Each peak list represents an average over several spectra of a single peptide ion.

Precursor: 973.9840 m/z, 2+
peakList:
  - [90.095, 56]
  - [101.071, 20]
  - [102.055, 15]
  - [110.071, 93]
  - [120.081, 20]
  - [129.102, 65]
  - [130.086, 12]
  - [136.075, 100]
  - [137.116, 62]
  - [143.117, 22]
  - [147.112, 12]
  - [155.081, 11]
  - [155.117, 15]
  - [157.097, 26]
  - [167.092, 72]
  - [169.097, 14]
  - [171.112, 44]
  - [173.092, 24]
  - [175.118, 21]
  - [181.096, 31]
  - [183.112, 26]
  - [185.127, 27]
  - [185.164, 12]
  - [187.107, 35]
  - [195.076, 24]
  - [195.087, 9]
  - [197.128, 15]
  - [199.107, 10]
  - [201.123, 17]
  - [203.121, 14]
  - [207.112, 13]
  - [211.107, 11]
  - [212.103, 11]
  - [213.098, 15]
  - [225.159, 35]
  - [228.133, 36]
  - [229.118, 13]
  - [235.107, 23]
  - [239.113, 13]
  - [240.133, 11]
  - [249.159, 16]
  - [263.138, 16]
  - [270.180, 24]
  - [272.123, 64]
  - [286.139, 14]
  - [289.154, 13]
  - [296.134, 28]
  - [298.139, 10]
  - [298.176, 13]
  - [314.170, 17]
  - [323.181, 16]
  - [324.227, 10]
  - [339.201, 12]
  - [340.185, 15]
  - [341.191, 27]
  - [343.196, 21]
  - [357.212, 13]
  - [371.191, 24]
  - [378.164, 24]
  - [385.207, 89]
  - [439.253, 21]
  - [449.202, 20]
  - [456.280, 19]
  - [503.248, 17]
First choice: LGVDVYAVSTDTHFTH(cam)K
Confidence in the match: 0.90
Modified residues: carbamidomethylation on H16
Elemental formula: C87H131N23O28
Theoretical neutral mass: 1945.9534 Da
Intensity explained: 42%
Bonds covered: 5 of 16
Species: Escherichia coli
Annotation:
110.071	H immonium
120.081	F immonium
129.102	y1-H2O
130.086	y1-NH3
136.075	Y immonium
143.117	a2
147.112	y1
171.112	b2
270.180	b3
272.123	internal GVD
314.170	internal VDV
323.181	y2-H2O
341.191	y2
357.212	a4
371.191	internal GVDV
378.164	internal DVY
385.207	b4
449.202	internal DVYA

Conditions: organism=Escherichia coli. The technique used to fragment the peptides was HCD.